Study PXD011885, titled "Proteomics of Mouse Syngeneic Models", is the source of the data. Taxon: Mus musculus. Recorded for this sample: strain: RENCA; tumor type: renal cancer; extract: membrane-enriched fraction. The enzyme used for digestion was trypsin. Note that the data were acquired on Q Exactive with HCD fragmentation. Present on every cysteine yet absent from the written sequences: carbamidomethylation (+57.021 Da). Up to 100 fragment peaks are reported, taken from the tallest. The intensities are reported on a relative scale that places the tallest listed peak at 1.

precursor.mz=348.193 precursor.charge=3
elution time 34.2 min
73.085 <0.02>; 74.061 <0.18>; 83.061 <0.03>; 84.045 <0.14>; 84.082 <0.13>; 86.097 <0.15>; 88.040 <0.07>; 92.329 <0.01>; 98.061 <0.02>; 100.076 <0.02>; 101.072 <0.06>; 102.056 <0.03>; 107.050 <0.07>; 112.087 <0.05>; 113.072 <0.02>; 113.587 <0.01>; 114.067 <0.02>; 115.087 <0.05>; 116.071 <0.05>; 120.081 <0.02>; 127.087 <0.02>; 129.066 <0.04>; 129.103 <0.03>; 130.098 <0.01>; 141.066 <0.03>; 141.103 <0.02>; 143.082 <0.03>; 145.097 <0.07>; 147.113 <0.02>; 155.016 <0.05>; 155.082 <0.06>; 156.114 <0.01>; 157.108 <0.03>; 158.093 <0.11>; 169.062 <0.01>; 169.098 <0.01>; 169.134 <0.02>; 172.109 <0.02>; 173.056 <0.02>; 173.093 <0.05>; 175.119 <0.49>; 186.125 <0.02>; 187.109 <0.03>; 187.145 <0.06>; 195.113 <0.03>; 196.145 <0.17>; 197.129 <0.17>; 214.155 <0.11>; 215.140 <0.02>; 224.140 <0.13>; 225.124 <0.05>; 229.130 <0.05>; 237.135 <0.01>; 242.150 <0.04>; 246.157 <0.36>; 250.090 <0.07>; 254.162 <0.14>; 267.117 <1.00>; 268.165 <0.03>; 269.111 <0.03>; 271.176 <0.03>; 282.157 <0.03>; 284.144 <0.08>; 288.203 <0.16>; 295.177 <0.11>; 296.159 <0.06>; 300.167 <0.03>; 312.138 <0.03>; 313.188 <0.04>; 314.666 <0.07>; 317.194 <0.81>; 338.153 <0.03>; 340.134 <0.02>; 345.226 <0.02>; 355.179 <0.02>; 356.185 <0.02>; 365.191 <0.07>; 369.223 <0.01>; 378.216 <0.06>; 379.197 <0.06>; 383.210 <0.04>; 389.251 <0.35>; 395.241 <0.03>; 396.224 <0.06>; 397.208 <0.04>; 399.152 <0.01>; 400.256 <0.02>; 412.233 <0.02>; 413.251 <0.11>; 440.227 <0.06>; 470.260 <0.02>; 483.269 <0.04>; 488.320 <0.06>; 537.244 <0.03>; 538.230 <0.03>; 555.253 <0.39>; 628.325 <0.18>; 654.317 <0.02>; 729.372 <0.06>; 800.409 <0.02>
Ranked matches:
1) RPEGDVTLR - 90%
PTMs: none
Calculated monoisotopic mass: 1041.5567 Da
Matched intensity: 33%
Bond coverage: 7 of 8
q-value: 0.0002
Neutral mass: 1041.557 Da
Labelled peaks: 175.119 is y1; 555.253 is b5; 389.251 is y3; 74.061 is imm(T); 288.203 is y2; 86.097 is imm(L/I); 254.162 is b2; 84.045 is imm(E-H2O); 158.093 is y1-NH3; 365.191 is b3-H2O; 88.040 is imm(D); 440.227 is b4; 488.320 is y4; 296.159 is y8+++; 112.087 is imm(R-NH3); 102.056 is imm(E); 157.108 is y1-H2O; 271.176 is y2-NH3; 537.244 is b5-H2O; 538.230 is b5-NH3; 654.317 is b6; 186.125 is y3-H2O++; 412.233 is a4; 237.135 is b2-NH3; 399.152 is internal PEGD